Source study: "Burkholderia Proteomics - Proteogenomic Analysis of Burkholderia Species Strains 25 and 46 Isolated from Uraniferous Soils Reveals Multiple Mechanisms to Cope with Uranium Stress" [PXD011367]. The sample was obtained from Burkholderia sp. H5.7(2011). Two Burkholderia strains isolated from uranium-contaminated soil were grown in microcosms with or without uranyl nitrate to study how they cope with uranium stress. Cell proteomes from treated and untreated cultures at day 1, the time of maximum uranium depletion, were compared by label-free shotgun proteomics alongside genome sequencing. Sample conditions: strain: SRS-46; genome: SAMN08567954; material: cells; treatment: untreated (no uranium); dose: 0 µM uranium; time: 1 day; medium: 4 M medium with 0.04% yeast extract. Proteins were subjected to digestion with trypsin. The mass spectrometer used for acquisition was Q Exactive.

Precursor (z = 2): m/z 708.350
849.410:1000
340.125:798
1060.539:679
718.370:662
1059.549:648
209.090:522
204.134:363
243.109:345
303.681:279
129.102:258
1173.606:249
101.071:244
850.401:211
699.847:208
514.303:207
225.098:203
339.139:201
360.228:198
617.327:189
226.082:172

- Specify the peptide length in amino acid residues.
  Number of residues: 14.

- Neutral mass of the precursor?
  By the relation M = (m/z − 1.00728) × 2, M is 1414.685 Da.

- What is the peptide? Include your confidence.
  QNNPIMTGEAGVGK, confident, 99%

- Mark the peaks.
  101.071: a1, 129.102: y1-H2O, 204.134: y2, 225.098: b2-H2O, 226.082: b2-NH3, 243.109: b2, 339.139: b3-H2O, 340.125: b3-NH3, 360.228: y4, 617.327: y7, 699.847: precursor-NH3^2, 718.370: y8, 849.410: y9, 1059.549: y11, 1173.606: y12

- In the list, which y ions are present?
  y2, y4, y7, y8, y9, y11 and y12.

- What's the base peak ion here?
  The identity of the m/z 849.410 peak is y9: the last 9 residues (MTGEAGVGK), charge 1+.